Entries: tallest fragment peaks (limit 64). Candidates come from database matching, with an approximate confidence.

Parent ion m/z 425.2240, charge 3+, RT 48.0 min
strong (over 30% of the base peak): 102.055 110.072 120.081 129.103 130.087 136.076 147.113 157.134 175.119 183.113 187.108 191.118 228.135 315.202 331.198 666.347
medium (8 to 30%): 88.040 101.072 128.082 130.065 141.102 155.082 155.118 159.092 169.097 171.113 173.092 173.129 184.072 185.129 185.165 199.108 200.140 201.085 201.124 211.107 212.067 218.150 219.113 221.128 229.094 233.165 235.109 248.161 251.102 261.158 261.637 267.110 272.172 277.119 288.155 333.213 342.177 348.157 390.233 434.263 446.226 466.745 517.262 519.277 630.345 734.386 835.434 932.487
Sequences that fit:
#1 LNNPTGGWTK[Carboxymethyl]K (medium, 75%)
Precursor neutral mass: 1272.650 Da
Peak identities:
147.113	y1
129.103	y1-H2O
315.202	y2-H2O
130.087	y1-NH3
228.135	b2
734.386	y6
159.092	Imm-W
333.213	y2
200.140	a2
211.107	b2-NH3
434.263	y3
835.434	y7
466.745	y8^2
932.487	y8
342.177	b3

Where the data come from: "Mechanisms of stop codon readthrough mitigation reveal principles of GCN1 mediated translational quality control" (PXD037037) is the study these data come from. The study covers Caenorhabditis elegans and Homo sapiens. Protein digestion was performed with trypsin. MS/MS on Q Exactive HF, fragmentation by HCD.